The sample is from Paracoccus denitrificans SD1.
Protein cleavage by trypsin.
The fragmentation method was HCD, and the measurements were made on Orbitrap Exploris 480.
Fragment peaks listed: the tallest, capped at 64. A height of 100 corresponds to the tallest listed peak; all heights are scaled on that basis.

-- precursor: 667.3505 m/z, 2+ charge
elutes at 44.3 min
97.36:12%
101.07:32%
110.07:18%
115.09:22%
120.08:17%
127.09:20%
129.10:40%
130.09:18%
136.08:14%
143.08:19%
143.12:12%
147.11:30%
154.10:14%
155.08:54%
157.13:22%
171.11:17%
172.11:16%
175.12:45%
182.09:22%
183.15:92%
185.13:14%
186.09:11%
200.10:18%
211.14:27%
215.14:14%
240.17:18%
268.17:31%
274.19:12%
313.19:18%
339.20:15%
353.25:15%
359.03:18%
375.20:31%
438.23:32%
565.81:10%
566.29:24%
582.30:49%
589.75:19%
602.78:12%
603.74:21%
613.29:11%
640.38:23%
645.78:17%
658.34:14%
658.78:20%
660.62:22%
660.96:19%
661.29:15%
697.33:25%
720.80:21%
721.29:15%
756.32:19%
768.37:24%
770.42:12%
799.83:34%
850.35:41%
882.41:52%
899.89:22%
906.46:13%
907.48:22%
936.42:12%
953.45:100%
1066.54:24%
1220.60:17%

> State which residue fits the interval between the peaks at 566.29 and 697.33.
The step is 131.04; methionine (M) has residue mass 131.04 and matches it.

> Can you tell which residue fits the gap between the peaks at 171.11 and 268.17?
The two peaks differ by 97.06; this matches proline (P), residue mass 97.05.

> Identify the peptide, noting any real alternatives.
IGPIANAMQYQK [confident, 99%]

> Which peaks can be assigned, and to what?
y1 +K at 147.11, y3 +YQ at 438.23, y4 +Q at 566.29, y5 +M at 697.33, y6 +A at 768.37, y7 +N at 882.41, y8 +A at 953.45, y9 +I at 1066.54, y10^2 +P at 582.30, y11 +G at 1220.60, b2 +IG at 171.11, b3 +P at 268.17, y1-H2O at 129.10, y1-NH3 at 130.09, y8-NH3 at 936.42, a2 at 143.12, a3 at 240.17, int. GPIA at 339.20, imm(Q) at 101.07, imm(Y) at 136.08

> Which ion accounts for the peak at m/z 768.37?
That's y6 at m/z 768.37, in other words the last 6 residues (AMQYQK), charge 1+.